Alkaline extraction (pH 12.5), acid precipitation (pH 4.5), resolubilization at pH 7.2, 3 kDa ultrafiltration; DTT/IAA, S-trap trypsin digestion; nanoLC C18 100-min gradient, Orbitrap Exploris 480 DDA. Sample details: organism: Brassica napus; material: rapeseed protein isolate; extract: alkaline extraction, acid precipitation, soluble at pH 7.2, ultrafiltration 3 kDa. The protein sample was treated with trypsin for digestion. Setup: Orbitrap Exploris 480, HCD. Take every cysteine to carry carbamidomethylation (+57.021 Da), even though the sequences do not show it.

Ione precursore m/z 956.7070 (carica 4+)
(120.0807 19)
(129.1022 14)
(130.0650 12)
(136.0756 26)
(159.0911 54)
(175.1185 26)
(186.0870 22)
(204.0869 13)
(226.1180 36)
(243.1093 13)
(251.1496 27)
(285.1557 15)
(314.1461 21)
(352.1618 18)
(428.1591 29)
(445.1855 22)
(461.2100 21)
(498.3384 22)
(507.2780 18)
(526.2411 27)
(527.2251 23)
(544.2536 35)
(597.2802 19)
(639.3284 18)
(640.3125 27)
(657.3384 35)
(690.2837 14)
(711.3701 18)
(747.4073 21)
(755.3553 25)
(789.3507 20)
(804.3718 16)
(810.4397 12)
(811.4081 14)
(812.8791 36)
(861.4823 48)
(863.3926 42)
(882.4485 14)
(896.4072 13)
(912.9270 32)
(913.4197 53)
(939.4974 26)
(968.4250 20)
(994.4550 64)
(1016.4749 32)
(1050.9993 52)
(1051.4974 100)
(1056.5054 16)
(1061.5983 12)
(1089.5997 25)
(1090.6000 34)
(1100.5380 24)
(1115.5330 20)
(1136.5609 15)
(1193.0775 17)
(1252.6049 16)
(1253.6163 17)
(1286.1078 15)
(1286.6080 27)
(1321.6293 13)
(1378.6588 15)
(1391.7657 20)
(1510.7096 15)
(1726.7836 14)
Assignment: QNAMVLPQWNAN[Deamidated]ANAVLYVTDGEAHVQVVNDNGDR
Certainty: 0.80
Competing matches: QNAMVLPQWNANAN[Deamidated]AVLYVTDGEAHVQVVNDNGDR (prob. 0.10)
Measured neutral mass: 3822.799 Da
Labelled peaks, taking the likeliest candidate:
(120.0807 19) "unassigned"
(129.1022 14) "unassigned"
(130.0650 12) "unassigned"
(136.0756 26) "imm. Y"
(159.0911 54) "imm. W"
(175.1185 26) "y1"
(186.0870 22) "internal NA"
(204.0869 13) "unassigned"
(226.1180 36) "internal PQ"
(243.1093 13) "b2"
(251.1496 27) "unassigned"
(285.1557 15) "internal NAV"
(314.1461 21) "b3"
(352.1618 18) "unassigned"
(428.1591 29) "b4-NH3"
(445.1855 22) "b4"
(461.2100 21) "y4"
(498.3384 22) "unassigned"
(507.2780 18) "unassigned"
(526.2411 27) "b5-H2O"
(527.2251 23) "b5-NH3"
(544.2536 35) "b5"
(597.2802 19) "internal PQWNA"
(639.3284 18) "b6-H2O"
(640.3125 27) "b6-NH3"
(657.3384 35) "b6"
(690.2837 14) "y6"
(711.3701 18) "unassigned"
(747.4073 21) "unassigned"
(755.3553 25) "y14++"
(789.3507 20) "y7"
(804.3718 16) "unassigned"
(810.4397 12) "unassigned"
(811.4081 14) "unassigned"
(812.8791 36) "y15++"
(861.4823 48) "unassigned"
(863.3926 42) "y16++"
(882.4485 14) "b8"
(896.4072 13) "unassigned"
(912.9270 32) "y17++"
(913.4197 53) "unassigned"
(939.4974 26) "unassigned"
(968.4250 20) "unassigned"
(994.4550 64) "y18++"
(1016.4749 32) "y9"
(1050.9993 52) "y19++"
(1051.4974 100) "b9-NH3"
(1056.5054 16) "y29+++"
(1061.5983 12) "unassigned"
(1089.5997 25) "unassigned"
(1090.6000 34) "unassigned"
(1100.5380 24) "y20++"
(1115.5330 20) "y10"
(1136.5609 15) "unassigned"
(1193.0775 17) "y22++"
(1252.6049 16) "y11"
(1253.6163 17) "b11"
(1286.1078 15) "y24++"
(1286.6080 27) "y24++ isotope"
(1321.6293 13) "y25++"
(1378.6588 15) "y26++"
(1391.7657 20) "unassigned"
(1510.7096 15) "unassigned"
(1726.7836 14) "unassigned"